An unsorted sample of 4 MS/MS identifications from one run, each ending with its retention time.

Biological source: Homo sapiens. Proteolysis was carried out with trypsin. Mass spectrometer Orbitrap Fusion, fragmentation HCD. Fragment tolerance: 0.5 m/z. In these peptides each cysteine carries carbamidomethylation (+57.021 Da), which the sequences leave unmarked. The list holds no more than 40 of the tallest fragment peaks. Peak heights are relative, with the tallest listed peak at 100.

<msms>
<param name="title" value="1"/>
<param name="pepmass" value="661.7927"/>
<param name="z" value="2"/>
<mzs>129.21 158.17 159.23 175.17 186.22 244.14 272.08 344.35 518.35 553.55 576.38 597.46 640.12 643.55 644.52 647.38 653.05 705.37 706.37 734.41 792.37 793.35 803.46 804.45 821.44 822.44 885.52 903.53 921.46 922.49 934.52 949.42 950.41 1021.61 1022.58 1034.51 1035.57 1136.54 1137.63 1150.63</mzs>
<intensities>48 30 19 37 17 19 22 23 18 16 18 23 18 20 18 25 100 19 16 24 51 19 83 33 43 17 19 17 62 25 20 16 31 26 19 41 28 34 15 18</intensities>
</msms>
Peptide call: QCIESENTWR (very strong, 99%)
Assigned peaks:
175.17	y1
576.38	y4
705.37	y5
792.37	y6
921.46	y7
1034.51	y8
158.17	y1-NH3
903.53	y7-H2O
272.08	b2-NH3
344.35	y5-H2O²⁺ or y2-NH3
653.05	precursor-H2O²⁺
793.35	y6 iso1
922.49	y7 iso1
1035.57	y8 iso1
RT: 26.5 min

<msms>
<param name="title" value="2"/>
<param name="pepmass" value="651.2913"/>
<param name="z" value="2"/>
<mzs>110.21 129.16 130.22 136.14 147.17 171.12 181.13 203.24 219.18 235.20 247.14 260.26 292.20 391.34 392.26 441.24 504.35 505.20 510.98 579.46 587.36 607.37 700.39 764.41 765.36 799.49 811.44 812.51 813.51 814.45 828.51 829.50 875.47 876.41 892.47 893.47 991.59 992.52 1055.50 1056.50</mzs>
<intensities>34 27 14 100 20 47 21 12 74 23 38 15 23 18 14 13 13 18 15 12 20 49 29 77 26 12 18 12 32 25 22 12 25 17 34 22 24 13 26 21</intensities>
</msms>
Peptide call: DMYQIM[+15.9949]DEIK (very strong, 99%)
Assigned peaks:
147.17	y1
260.26	y2
504.35	y4
764.41	y6
892.47	y7
1055.50	y8
247.14	b2
129.16	y1-H2O
875.47	y7-NH3
219.18	a2
136.14	immonium Y
765.36	y6 iso1
876.41	y7-NH3 iso1
893.47	y7 iso1
1056.50	y8 iso1
RT: 45.0 min

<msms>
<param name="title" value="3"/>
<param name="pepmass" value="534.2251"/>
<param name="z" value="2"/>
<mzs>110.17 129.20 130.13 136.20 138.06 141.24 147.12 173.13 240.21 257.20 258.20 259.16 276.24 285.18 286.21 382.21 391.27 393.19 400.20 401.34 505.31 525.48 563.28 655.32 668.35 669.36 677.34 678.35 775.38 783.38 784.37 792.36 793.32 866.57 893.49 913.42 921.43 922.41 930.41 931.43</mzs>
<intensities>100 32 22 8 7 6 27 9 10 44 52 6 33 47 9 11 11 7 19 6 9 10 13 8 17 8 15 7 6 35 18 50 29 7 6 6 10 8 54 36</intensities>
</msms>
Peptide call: HFDYNDEK (very strong, 99%)
Assigned peaks:
147.12	y1
276.24	y2
391.27	y3
505.31	y4
668.35	y5
783.38	y6
930.41	y7
285.18	b2
400.20	b3
563.28	b4
677.34	b5
792.36	b6
921.43	b7
129.20	y1-H2O
258.20	y2-H2O
913.42	y7-NH3
382.21	b3-H2O
775.38	b6-NH3
257.20	a2
893.49	a7
525.48	precursor-H2O²⁺
136.20	immonium Y
401.34	b3 iso1
669.36	y5 iso1
678.35	b5 iso1
784.37	y6 iso1
793.32	b6 iso1
931.43	y7 iso1
RT: 12.7 min

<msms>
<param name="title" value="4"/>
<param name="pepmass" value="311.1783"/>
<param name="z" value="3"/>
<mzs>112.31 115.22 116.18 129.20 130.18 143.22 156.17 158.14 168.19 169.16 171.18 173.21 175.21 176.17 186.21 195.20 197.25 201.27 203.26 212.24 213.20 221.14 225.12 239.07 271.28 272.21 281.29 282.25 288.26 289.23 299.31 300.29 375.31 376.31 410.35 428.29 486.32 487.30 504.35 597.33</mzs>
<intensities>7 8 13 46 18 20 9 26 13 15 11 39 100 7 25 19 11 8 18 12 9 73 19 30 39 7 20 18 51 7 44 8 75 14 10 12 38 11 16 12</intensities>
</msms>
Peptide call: KGIEESLR (very strong, 99%)
Assigned peaks:
175.21	y1
288.26	y2
375.31	y3
504.35	y4
186.21	b2
299.31	b3
428.29	b4
168.19	b2-H2O
169.16	b2-NH3
281.29	b3-H2O
410.35	b4-H2O
271.28	a3
158.14	y1-NH3 or a2
376.31	y3 iso1
RT: 14.8 min